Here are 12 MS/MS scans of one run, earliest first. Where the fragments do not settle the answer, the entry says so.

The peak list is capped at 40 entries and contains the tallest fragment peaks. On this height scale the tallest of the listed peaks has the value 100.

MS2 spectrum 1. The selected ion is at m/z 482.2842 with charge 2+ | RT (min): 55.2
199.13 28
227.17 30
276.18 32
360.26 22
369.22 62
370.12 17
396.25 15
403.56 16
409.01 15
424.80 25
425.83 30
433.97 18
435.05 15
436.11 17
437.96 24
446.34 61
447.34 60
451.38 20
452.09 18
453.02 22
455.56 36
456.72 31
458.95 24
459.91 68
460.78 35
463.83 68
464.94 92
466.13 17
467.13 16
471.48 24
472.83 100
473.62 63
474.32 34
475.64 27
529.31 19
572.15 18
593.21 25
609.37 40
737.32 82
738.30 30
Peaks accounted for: 276.18 = y2 or b2
Suggested sequence: KFLDALTR
Probability correct: 0.90
Cleavages seen: 0 of 7

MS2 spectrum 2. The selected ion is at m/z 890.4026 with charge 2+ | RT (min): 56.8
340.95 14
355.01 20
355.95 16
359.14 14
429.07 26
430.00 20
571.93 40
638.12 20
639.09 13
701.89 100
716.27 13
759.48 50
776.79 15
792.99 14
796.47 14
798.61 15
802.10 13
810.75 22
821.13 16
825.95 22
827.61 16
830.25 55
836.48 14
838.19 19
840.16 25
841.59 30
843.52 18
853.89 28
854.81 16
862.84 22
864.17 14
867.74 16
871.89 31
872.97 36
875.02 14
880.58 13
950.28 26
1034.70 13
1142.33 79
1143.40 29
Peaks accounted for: 359.14 = y3 +SPR; 830.25 = y7; 1142.33 = y10 +PSQ; 571.93 = y10^2; 701.89 = y12^2 +PY; 759.48 = y13^2 +D; 638.12 = b5; 950.28 = b8 +PSQ; 716.27 = y6-17; 1143.40 = y10 iso1
Suggested sequence: YVDPYPSQPMQDSPR
Probability correct: 0.90
Cleavages seen: 5 of 14

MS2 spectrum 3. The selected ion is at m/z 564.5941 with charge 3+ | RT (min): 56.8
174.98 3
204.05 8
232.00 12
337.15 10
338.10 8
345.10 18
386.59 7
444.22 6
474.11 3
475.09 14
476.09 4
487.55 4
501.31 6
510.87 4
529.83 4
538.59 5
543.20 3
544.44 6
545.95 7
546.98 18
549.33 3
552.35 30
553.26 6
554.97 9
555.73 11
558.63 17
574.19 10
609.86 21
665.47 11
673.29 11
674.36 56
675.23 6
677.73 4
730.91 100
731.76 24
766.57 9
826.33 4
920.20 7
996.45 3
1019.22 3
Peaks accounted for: 174.98 = y1 +R; 475.09 = y3 +HY; 574.19 = y4 +V; 673.29 = y5 +V; 337.15 = y5^2; 386.59 = y6^2 +V; 444.22 = y7^2 +D; 552.35 = y9^2 +TD; 609.86 = y10^2 +D; 674.36 = y11^2 +E; 730.91 = y12^2 +L; 766.57 = y13^2 +A; 232.00 = b2 +C[Carbamidomethyl]A; 345.10 = b3 +L; 474.11 = b4 +E; 920.20 = b8; 1019.22 = b9 +V; 677.73 = b12^2 +VVH; 543.20 = y9-18^2; 665.47 = y11-18^2; 501.31 = b9-18^2; 204.05 = a2; 558.63 = p-18^3; 476.09 = y3 iso1
Suggested sequence: C[Carbamidomethyl]ALEDTDDVVVHYR
Probability correct: 0.99
Cleavages seen: 12 of 13

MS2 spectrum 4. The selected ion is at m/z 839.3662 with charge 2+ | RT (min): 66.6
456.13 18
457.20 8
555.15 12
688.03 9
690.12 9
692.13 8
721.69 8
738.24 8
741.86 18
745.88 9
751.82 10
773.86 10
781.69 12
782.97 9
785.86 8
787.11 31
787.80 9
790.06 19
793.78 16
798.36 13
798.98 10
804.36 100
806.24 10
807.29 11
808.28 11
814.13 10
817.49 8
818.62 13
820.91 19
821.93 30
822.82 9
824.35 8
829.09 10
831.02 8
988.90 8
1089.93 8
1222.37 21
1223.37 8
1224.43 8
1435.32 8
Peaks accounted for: 456.13 = y4; 555.15 = y5 +V; 1222.37 = b11; 1223.37 = b11 iso1
Suggested sequence: GMNDLC[Carbamidomethyl]GM[Oxidation]DLVPDPK
Probability correct: 0.50
Other possibilities: GM[Oxidation]NDLC[Carbamidomethyl]GMDLVPDPK, probability 0.40
Protein match: Cytochrome c oxidase subunit 5A, mitochondrial (PIBRA_LOCUS1527, A0A9P0T280)

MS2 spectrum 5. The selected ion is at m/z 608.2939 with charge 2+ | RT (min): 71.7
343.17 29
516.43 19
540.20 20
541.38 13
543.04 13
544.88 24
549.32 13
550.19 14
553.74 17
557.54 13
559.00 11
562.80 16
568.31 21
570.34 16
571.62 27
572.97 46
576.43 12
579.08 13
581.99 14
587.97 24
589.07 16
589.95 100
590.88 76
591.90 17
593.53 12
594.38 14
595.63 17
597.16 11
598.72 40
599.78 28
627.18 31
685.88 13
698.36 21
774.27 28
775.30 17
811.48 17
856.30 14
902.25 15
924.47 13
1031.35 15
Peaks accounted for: 540.20 = y4; 627.18 = y5 +S; 774.27 = y6 +F; 902.25 = y7 +Q; 1031.35 = y8 +E; 516.43 = y8^2; 775.30 = y6 iso1
Suggested sequence: IAEQFSSMFR
Probability correct: 0.99
Cleavages seen: 5 of 9 | Protein match: Tubulin beta chain (PMACD_LOCUS10921, A0A821UX18)

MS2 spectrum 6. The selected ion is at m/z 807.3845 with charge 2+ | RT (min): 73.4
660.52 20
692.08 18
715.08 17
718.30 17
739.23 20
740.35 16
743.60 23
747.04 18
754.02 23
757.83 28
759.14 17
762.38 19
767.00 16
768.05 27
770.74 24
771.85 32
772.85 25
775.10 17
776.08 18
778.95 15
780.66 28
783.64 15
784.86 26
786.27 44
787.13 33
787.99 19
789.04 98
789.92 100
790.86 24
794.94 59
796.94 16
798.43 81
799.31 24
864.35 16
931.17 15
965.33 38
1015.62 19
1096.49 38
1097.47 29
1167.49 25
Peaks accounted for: 864.35 = y8; 965.33 = y9 +T; 1096.49 = y10 +M; 1167.49 = y11 +A; 798.43 = p-18^2; 1097.47 = y10 iso1
Suggested sequence: FEGLAMTTNMNLGSK
Probability correct: 0.90
Cleavages seen: 4 of 14

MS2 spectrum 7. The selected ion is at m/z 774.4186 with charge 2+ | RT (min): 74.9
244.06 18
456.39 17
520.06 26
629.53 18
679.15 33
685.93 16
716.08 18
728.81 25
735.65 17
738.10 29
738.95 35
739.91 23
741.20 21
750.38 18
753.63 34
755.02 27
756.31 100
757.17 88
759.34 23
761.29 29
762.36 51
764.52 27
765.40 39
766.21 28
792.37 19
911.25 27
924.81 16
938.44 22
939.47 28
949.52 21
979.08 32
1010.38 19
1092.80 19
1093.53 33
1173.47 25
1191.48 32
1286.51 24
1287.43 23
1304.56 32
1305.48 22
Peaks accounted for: 244.06 = y2 +PK; 520.06 = y4 +YI; 949.52 = y8; 1304.56 = b11; 1010.38 = b9-18; 1286.51 = b11-18; 1173.47 = b10-18 or y10-18; 1191.48 = y10 or b10; 765.40 = p-18^2; 1287.43 = b11-18 iso1
Suggested sequence: EINELTQSIYIPK
Probability correct: 0.90
Cleavages seen: 3 of 12 | Protein match: H(+)-transporting two-sector ATPase (PIBRA_LOCUS1817, A0A9P0X4H3)

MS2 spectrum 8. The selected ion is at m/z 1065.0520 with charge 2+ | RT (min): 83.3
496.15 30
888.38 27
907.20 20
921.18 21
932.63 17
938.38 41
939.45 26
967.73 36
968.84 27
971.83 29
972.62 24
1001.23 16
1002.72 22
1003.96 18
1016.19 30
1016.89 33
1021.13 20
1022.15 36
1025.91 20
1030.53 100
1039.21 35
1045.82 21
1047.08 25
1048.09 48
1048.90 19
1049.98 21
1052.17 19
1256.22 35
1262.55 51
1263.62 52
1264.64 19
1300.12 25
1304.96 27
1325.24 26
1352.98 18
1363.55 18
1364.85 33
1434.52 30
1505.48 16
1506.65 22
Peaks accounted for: 938.38 = y8; 1262.55 = y11 +PIN; 1363.55 = y12 +T; 1434.52 = y13 +A; 1505.48 = y14 +A; 496.15 = b5; 939.45 = y8 iso1
Suggested sequence: [Gln->pyro-Glu]-QSALLQAATPINPSDDVIHR
Probability correct: 0.90
Cleavages seen: 6 of 19 | Protein match: Uncharacterized protein (PIBRA_LOCUS13192, A0A9P0XIB8)

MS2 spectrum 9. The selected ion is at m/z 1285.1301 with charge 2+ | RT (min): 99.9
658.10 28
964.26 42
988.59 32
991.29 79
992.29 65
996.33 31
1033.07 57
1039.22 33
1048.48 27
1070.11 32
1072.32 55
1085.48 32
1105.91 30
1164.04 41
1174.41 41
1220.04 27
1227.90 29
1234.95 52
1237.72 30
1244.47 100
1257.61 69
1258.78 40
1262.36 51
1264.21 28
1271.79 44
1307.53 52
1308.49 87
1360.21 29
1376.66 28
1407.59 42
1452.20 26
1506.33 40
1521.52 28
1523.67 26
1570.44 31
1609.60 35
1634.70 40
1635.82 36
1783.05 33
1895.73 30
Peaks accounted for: 964.26 = y9; 1307.53 = y14; 1521.52 = y16 +DV; 1634.70 = y17 +L; 1895.73 = y19 +NF; 1048.48 = b10; 1262.36 = b12 +DV; 1376.66 = b14 +GG; 1244.47 = b12-18; 1220.04 = y25-18^2 or y25-17^2; 1635.82 = y17 iso1
Suggested sequence: LYGGDPANFLDVGGGATAQAVTEAFK
Probability correct: 0.60

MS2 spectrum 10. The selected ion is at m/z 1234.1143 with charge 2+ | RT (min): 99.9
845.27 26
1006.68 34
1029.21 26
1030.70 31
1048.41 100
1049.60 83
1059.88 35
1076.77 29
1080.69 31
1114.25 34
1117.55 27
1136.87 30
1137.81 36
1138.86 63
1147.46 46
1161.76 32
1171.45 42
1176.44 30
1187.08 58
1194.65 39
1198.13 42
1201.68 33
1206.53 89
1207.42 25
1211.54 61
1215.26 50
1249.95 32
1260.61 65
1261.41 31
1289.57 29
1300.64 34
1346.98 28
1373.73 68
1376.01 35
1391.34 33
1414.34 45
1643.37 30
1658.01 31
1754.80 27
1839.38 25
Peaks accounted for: 1048.41 = y10; 1147.46 = y11 +V; 1260.61 = y12 +L; 1373.73 = y13 +I; 1049.60 = y10 iso1; 1261.41 = y12 iso1
Suggested sequence: AELAC[Carbamidomethyl]VYSSLILVDDDVAVTGEK
Probability correct: 0.60

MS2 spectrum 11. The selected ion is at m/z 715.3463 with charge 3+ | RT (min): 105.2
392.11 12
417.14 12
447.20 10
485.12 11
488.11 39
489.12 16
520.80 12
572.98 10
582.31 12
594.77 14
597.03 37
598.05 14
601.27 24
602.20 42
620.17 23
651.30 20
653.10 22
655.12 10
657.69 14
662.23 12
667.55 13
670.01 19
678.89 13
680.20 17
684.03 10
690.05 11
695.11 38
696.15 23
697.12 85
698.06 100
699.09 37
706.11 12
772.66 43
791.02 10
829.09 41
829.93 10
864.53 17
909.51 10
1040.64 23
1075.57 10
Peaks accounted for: 417.14 = y3 +QNR; 488.11 = y4 +A; 601.27 = y5 +L; 657.69 = y11^2; 909.51 = y16^2; 594.77 = b10^2; 651.30 = b11^2 +I; 772.66 = b13^2 +EI; 829.09 = b14^2 +L; 864.53 = b15^2 +A; 489.12 = y4 iso1
Suggested sequence: YYGGNEFIDEIEILAQNR
Probability correct: 0.90
Cleavages seen: 7 of 17

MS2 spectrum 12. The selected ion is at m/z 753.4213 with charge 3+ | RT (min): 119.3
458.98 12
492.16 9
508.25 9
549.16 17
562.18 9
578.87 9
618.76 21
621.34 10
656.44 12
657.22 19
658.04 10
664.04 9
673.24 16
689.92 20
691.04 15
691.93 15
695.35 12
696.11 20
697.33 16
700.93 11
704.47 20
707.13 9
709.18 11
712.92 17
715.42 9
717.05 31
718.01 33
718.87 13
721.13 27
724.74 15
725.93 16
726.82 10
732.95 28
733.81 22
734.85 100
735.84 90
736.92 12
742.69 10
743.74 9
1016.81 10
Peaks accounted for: 492.16 = y4; 549.16 = y5 +G; 1016.81 = y19^2; 621.34 = b6-18
Suggested sequence: IILSDPNVSAILVNIFGGIM[Oxidation]R
Probability correct: 0.60

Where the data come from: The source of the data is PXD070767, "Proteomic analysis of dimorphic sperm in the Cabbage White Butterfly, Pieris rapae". Organism(s): Pieris rapae rapae. Sperm from ejaculatory duct separated by panning in PBS with protease inhibitor, pelleted; tryptic peptides on 50 cm PepMap C18, 240 min gradient, Orbitrap Fusion Lumos DDA positive mode, CID MS2; label-free quantification in Proteome Discoverer 2.4. Recorded for this sample: health: wild-caught adult male. Digestion enzyme: trypsin. Mass spectrometer Orbitrap Fusion Lumos, fragmentation CID. MS2 resolution: low (0.5 m/z tolerance).